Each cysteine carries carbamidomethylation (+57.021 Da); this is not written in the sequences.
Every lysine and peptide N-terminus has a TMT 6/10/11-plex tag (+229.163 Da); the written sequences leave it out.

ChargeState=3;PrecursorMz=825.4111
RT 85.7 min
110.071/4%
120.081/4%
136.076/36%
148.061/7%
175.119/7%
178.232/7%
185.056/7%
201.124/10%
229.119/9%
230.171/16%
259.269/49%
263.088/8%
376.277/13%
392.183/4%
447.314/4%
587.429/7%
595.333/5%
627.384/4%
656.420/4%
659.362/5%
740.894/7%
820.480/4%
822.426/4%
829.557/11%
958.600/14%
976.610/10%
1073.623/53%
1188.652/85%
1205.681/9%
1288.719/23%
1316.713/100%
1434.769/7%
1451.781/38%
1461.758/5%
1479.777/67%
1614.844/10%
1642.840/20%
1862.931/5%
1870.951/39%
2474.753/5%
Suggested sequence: KIEEN[Deamidated]DQYYLDLLDDE
Estimated confidence: 0.99
Modifications: deamidation on N5; Chemical formula: C104[13C]8H170N20[15N]2O40; Share of listed intensity explained: 77%; Cleavages seen: 11 of 15; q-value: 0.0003; Protein: Immunity protein YxxD (yxxD, P40737); Protein positions: 132-147; Species: Bacillus subtilis; Precursor neutral mass: 2473.211 Da
Peak assignments:
b7: 1316.713
b6: 1188.652
b8: 1479.777
b5: 1073.623
b11: 1870.951
a8: 1451.781
immonium Y: 136.076
a7: 1288.719
b9: 1642.840
cleaved tag: 230.171
b4: 958.600
b3: 829.557
a9: 1614.844
int LD-CO: 201.124
int LD: 229.119
y2: 263.088
y1: 148.061
b1: 587.429
b8-H2O: 1461.758
int YLD: 392.183

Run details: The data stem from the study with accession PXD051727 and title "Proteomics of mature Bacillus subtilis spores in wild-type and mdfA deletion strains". The material is from Bacillus subtilis PY79. Conditions of this sample: strain: PY79; material: mature spores; extract: high pH reversed-phase peptide fraction; fraction: 1. The peptides come from proteins digested with trypsin. Which instrument? Orbitrap Fusion.